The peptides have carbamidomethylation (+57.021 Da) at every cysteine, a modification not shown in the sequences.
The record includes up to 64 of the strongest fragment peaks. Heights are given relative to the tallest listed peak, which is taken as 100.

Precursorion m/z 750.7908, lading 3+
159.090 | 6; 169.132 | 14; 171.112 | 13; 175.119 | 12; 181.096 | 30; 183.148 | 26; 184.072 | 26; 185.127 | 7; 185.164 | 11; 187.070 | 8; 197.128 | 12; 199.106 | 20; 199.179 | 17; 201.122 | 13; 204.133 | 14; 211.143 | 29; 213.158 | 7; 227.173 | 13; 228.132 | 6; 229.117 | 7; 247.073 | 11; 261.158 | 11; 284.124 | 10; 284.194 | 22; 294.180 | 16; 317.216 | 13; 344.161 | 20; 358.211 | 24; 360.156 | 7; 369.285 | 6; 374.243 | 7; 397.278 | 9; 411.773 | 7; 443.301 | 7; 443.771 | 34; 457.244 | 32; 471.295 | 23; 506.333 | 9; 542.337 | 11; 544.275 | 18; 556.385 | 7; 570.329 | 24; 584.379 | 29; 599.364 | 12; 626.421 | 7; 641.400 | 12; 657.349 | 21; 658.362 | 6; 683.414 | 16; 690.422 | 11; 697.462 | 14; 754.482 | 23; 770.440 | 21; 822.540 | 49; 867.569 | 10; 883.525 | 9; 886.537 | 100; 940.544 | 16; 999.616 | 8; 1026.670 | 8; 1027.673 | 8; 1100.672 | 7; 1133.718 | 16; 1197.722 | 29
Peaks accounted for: y2 at 204.13, y3 at 317.22, y6 at 690.42, y8 at 886.54, y8(2+) at 443.77, y9 at 999.62, y10 at 1100.67, y11 at 1197.72, y11(2+) at 599.36, b2 at 187.07, b3 at 284.12, b5 at 544.28, b7 at 770.44, b8 at 883.53, b9 at 940.54, y6-CH4SO at 626.42, y8-CH4SO at 822.54, y8-CH4SO(2+) at 411.77, y11-CH4SO at 1133.72, int LIG at 284.19, int PVM(+15.99) at 344.16, int PLF at 358.21, int LFL at 374.24, int LLIG at 397.28, int IPVM(+15.99) at 457.24, int PLFL at 471.30, int PVM(+15.99)LI at 570.33, int PLFLL at 584.38, int PVM(+15.99)LIL at 683.41, int PLFLLI at 697.46
Leading candidate: ADPLFLLIGLPTIPVM(+15.99)LILGK
Assignment confidence: near certain
Not ruled out: none
Modified residues: oxidation on M16 | Mass error: +1.5 ppm | Intensity explained: 58% | Bond coverage: 13 of 20 | Taxon: Mus musculus | Order not fixed by the main ion series: A1-D2, L4-F5, P14-V15, M16-I18, G20-K21

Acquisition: Sample from Mus musculus. Experimental condition: genotype: wild type. Proteolytic enzyme: trypsin. Tandem mass spectra were obtained on Q Exactive Plus by means of HCD fragmentation.